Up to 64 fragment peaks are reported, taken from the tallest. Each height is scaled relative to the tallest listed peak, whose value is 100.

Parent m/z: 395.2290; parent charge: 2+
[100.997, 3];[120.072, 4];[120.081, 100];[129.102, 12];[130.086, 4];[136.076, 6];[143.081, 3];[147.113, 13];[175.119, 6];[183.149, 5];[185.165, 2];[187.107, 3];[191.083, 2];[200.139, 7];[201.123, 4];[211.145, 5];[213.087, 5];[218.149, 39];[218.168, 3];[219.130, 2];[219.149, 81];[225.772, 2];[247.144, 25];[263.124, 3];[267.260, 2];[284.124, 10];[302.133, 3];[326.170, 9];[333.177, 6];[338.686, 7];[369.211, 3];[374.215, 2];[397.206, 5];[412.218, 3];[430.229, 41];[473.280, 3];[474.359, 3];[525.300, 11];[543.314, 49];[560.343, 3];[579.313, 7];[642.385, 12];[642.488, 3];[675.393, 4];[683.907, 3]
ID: FVLPDAK (prob. 0.99)
Modifications: none; Cleavages seen: 6 of 6; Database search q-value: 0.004; Precursor neutral mass: 788.443 Da; Termini: one end was not made by the enzyme
Annotation: y1 +K (147.113), y2 +A (218.149), y3 +D (333.177), y4 +P (430.229), y5 +L (543.314), y6 +V (642.385), b2 +FV (247.144), y1-H2O (129.102), y1-NH3 (130.086), y2-H2O (200.139), y2-NH3 (201.123), y4-H2O (412.218), y5-H2O (525.300), a2 (219.149), internal-LP-CO (183.149), internal-LP (211.145), internal-PD (213.087), internal-PDA (284.124), internal-LPD (326.170), internal-LPDA (397.206), imm. F (120.081)

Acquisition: Sample: Marchantia polymorpha. Recorded for this sample: run type: fraction series; material: thallus with rhizoids; pooled conditions: Tak-1, Tak-2, Mpfer-1, Mpmri-1; extract: strong cation exchange fractionation; fraction: SCX fraction 5. Enzyme used for proteolysis: trypsin. How were the spectra acquired? On Q Exactive Plus, using HCD.